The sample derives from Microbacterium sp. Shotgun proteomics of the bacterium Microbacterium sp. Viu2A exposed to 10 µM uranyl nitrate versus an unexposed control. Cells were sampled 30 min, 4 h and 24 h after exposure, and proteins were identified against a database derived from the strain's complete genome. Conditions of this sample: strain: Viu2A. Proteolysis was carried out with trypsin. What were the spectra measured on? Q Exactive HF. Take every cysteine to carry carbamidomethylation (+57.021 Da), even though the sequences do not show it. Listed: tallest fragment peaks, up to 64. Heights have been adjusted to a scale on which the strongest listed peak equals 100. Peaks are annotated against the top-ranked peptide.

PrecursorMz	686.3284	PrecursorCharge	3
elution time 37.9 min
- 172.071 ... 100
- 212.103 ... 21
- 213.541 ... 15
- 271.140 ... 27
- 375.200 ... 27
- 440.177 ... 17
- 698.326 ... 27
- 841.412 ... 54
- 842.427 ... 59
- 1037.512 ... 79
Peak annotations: 172.071 -> b(2), 1037.512 -> y(9), 698.326 -> y(6), 271.140 -> b(3), 375.200 -> y(3), 212.103 -> int. PN, 440.177 -> b(5)-NH3
Suggested sequence: NGVDAIYTADPNKHADAER
Assignment confidence: fairly confident
Molecular formula: C86H133N27O32; Intensity explained: 70%; Cleavages seen: 5 of 18; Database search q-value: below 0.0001; Measured neutral mass: 2055.963 Da